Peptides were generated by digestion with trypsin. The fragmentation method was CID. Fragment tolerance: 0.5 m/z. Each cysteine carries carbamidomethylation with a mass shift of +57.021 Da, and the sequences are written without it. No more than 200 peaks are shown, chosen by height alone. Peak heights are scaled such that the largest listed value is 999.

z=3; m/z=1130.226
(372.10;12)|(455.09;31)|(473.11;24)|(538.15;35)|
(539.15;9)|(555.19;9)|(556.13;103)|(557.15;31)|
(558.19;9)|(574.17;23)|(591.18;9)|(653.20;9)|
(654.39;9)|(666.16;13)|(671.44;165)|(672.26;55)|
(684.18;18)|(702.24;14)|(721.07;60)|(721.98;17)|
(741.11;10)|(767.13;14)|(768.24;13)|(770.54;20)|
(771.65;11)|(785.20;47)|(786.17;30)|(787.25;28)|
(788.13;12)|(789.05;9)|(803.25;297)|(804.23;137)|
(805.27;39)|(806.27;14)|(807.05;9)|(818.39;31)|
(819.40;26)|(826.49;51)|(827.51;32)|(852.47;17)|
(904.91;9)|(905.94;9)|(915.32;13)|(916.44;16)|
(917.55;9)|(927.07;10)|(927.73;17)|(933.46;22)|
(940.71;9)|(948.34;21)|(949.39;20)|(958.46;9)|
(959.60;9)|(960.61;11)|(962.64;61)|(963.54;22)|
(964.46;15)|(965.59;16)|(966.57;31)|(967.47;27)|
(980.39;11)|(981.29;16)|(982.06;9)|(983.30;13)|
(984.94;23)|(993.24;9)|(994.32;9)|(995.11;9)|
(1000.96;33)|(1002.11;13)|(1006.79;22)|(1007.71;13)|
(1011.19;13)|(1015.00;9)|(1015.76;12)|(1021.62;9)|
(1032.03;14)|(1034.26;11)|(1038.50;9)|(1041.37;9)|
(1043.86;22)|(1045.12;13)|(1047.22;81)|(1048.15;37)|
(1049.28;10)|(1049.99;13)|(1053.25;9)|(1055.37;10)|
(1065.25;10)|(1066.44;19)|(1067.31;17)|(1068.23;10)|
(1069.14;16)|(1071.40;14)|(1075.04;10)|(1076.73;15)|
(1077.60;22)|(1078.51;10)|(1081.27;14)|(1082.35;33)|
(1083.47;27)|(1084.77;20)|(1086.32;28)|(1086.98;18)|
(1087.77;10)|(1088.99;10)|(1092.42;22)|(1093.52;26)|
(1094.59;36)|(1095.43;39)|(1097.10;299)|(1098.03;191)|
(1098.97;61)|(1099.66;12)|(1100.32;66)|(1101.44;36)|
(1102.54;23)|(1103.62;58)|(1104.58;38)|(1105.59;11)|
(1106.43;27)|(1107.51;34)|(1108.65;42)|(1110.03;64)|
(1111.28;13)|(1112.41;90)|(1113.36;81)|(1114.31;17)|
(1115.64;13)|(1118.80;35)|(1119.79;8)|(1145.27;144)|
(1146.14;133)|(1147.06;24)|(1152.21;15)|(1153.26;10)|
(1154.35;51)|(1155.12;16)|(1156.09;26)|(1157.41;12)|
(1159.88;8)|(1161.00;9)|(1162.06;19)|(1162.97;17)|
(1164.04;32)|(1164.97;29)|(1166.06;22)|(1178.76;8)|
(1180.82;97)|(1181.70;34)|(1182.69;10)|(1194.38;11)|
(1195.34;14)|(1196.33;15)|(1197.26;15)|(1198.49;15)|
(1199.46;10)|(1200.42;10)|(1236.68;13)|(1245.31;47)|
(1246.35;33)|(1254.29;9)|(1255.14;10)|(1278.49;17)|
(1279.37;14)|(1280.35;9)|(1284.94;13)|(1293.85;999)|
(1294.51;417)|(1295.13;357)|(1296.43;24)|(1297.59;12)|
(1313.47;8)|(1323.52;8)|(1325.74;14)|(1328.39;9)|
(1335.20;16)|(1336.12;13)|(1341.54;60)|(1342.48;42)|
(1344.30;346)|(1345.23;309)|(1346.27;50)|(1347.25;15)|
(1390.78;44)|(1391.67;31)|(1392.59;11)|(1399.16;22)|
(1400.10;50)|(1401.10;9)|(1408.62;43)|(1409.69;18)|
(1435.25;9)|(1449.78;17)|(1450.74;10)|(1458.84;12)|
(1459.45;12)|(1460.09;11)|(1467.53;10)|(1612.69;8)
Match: [Acetyl]-AEETTQTPEAPVPVEEVVVPEAEKPVAEDEK - 0.90
Mods: acetylation on the N-terminus | Formula: C147H234N34O57 | Monoisotopic mass: 3387.6457 Da | Explained intensity: 35% | Backbone bonds with an ion: 7 of 30 | Observed mass: 3387.656 Da | Residues whose order the peaks leave open: A1-T4, T5-Q6, P8-E9, P11-V12, P13-V19, P20-K31
Peaks accounted for: 455.09 -> b4-18, 473.11 -> b4, 556.13 -> b5-18, 557.15 -> b5-18 isotope, 671.44 -> y12(2+), 785.20 -> b7-18, 803.25 -> b7, 804.23 -> b7 isotope, 1047.22 -> y19(2+), 1082.35 -> b10-18, 1083.47 -> b10-18 isotope, 1100.32 -> b10, 1101.44 -> b10 isotope, 1145.27 -> y21(2+), 1180.82 -> y22(2+), 1293.85 -> y24(2+), 1296.43 -> b12, 1297.59 -> b12 isotope, 1341.54 -> y12, 1342.48 -> y12 isotope, 1344.30 -> y25(2+)